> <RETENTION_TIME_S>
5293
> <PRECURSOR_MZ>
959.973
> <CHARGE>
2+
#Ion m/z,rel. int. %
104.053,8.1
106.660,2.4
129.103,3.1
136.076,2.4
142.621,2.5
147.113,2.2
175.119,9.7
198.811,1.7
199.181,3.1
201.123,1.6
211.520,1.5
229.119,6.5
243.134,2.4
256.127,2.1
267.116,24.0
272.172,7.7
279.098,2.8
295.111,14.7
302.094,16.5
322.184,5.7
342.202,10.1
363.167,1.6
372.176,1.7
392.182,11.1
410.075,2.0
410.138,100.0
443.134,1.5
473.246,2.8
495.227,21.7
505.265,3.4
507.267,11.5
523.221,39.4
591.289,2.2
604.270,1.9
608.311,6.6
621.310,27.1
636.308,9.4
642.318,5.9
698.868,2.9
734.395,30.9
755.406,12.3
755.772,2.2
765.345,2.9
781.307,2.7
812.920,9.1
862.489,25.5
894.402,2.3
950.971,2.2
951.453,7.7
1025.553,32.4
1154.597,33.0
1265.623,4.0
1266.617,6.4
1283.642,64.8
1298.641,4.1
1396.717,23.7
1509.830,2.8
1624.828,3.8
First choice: MYDLIEEYKLNGQFR (99%)
Mods: none
Formula: C87H131N21O26S
Intensity explained: 90%
Bond coverage: 12 of 14
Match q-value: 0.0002
Residues the ladder does not order: M1-Y2, G12-Q13
Annotated peaks:
ion	m/z
y(1)	175.119
y(2)	322.184
y(4)	507.267
y(5)	621.310
y(6)	734.395
y(7)	862.489
y(8)	1025.553
y(9)	1154.597
y(10)	1283.642
y(10)(2+)	642.318
y(11)	1396.717
y(11)(2+)	698.868
y(12)(2+)	755.406
y(13)	1624.828
y(13)(2+)	812.920
b(2)	295.111
b(3)	410.138
b(4)	523.221
b(5)	636.308
b(6)	765.345
b(7)	894.402
b(10)	1298.641
y(10)-H2O	1265.623
y(10)-NH3	1266.617
a(2)	267.116
a(4)	495.227
a(5)	608.311
precursor-H2O(2+)	950.971
precursor-NH3(2+)	951.453
internal DL-CO	201.123
internal DL	229.119
internal IE	243.134
internal YD	279.098
internal DLI	342.202
internal IEE	372.176
internal YDL	392.182
internal YDLI	505.265
M immonium	104.053
Y immonium	136.076

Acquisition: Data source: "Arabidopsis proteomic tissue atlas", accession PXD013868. In terms of species, the sample is from Arabidopsis thaliana. The sample: strain: Columbia-0; genotype: wild type. Protease for the digest: trypsin. Acquisition details: instrument Q Exactive HF, fragmentation HCD.